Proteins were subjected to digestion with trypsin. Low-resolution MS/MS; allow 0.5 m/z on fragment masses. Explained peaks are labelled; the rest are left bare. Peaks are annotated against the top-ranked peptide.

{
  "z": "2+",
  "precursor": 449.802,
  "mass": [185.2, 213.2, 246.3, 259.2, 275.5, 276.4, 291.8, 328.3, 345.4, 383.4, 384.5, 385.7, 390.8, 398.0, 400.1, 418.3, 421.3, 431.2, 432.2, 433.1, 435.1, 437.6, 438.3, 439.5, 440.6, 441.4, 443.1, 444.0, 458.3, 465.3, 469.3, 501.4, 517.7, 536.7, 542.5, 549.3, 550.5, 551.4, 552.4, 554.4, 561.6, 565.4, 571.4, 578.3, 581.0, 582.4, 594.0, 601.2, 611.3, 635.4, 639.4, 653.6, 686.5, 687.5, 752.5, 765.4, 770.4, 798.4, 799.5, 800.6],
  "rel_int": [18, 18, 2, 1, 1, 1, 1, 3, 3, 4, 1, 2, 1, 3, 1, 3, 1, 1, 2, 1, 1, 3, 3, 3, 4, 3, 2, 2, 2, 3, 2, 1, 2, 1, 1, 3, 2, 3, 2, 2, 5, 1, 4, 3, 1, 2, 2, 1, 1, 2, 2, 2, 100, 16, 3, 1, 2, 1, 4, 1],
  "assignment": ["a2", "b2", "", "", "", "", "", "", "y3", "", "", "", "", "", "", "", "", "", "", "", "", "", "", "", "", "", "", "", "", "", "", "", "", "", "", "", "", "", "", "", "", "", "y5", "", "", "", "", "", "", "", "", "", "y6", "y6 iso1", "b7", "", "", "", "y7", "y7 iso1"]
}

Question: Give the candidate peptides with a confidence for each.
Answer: VIDLLVVK (near certain)

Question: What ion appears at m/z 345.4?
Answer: Assignment for m/z 345.4: y3, i.e. the last 3 residues (VVK), charge 1+.